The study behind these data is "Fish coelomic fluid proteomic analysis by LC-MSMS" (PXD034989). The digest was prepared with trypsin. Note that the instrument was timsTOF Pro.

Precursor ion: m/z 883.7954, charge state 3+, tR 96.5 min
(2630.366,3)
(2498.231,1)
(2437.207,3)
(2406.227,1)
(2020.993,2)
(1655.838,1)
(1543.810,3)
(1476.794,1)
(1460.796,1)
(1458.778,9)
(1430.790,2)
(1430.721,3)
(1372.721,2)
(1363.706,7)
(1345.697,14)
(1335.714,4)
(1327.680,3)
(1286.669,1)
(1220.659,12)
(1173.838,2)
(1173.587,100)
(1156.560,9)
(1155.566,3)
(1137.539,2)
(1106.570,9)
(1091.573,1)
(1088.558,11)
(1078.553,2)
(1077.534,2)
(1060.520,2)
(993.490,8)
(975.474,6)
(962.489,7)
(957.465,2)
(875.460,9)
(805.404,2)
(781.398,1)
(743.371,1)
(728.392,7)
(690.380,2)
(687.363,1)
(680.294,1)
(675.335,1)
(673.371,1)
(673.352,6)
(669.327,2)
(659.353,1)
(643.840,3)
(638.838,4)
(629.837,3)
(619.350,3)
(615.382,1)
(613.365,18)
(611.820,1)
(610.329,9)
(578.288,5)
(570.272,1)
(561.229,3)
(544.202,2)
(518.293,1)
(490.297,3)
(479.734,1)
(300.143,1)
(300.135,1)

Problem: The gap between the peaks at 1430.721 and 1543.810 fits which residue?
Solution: The residue matching the gap of 113.089 is leucine or isoleucine (L/I), residue mass 113.084.

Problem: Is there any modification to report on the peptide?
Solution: No modifications to list.

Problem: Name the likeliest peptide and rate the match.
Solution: LLSGFTADTSLLGSLPNSFDPIVER
Chance of being right: 99%

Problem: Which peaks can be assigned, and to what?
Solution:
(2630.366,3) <n/a>
(2498.231,1) <n/a>
(2437.207,3) <n/a>
(2406.227,1) <n/a>
(2020.993,2) <n/a>
(1655.838,1) <n/a>
(1543.810,3) <y14>
(1476.794,1) <b15>
(1460.796,1) <n/a>
(1458.778,9) <b15-H2O>
(1430.790,2) <n/a>
(1430.721,3) <y13>
(1372.721,2) <n/a>
(1363.706,7) <b14>
(1345.697,14) <b14-H2O>
(1335.714,4) <a14>
(1327.680,3) <n/a>
(1286.669,1) <y11>
(1220.659,12) <n/a>
(1173.838,2) <n/a>
(1173.587,100) <y10>
(1156.560,9) <y10-NH3>
(1155.566,3) <y10-H2O>
(1137.539,2) <n/a>
(1106.570,9) <b11>
(1091.573,1) <n/a>
(1088.558,11) <b11-H2O>
(1078.553,2) <n/a>
(1077.534,2) <n/a>
(1060.520,2) <n/a>
(993.490,8) <b10>
(975.474,6) <b10-H2O>
(962.489,7) <y8>
(957.465,2) <n/a>
(875.460,9) <y7>
(805.404,2) <b8>
(781.398,1) <n/a>
(743.371,1) <n/a>
(728.392,7) <y6>
(690.380,2) <b7>
(687.363,1) <y12 2+>
(680.294,1) <n/a>
(675.335,1) <n/a>
(673.371,1) <n/a>
(673.352,6) <n/a>
(669.327,2) <n/a>
(659.353,1) <n/a>
(643.840,3) <y11 2+>
(638.838,4) <n/a>
(629.837,3) <n/a>
(619.350,3) <b6>
(615.382,1) <n/a>
(613.365,18) <y5>
(611.820,1) <n/a>
(610.329,9) <n/a>
(578.288,5) <y10-H2O 2+>
(570.272,1) <n/a>
(561.229,3) <int. PNSFD>
(544.202,2) <n/a>
(518.293,1) <b5>
(490.297,3) <n/a>
(479.734,1) <n/a>
(300.143,1) <n/a>
(300.135,1) <n/a>

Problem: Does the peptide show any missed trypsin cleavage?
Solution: No.